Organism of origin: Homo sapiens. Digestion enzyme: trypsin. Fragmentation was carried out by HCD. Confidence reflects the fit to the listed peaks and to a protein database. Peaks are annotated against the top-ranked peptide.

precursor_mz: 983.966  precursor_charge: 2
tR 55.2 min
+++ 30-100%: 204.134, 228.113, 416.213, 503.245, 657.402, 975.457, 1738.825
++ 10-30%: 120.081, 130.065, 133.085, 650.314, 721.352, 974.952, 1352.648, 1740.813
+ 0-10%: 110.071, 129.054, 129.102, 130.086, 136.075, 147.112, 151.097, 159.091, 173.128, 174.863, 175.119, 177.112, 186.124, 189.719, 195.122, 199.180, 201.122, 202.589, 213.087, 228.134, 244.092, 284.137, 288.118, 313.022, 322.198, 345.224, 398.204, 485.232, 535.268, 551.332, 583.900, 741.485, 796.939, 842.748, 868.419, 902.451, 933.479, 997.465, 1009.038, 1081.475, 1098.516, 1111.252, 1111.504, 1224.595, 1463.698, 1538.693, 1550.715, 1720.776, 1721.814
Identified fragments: immonium F 120.081, y1-H2O 129.102, y1-NH3 130.086, y1 147.112, immonium W 159.091, internal TV-CO 173.128, y2-H2O 186.124, internal TV 201.122, y2 204.134, internal PD 213.087, internal LN 228.134, internal NE 244.092, y4-H2O 398.204, y4 416.213, y5-H2O 485.232, y5 503.245, y6 650.314, y7 721.352, y8 868.419, parent-H2O++ 974.952, parent-NH3++ 975.457, y9 997.465, y10 1111.504, y11 1224.595, y13 1352.648, y17-NH3 1721.814, y17 1738.825
Suggested sequence: [Acetyl]-WTVGEGALNEFAFSPDGK
Estimated confidence: 0.99
Lower-ranked matches: none found
Modifications: acetylation on the N-terminus; Molecular formula: C90H127N21O29; Monoisotopic mass: 1965.9109 Da; Matched intensity: 58%; Protein: WD repeat-containing protein 20 (WDR20, Q8TBZ3); Neutral mass: 1965.917 Da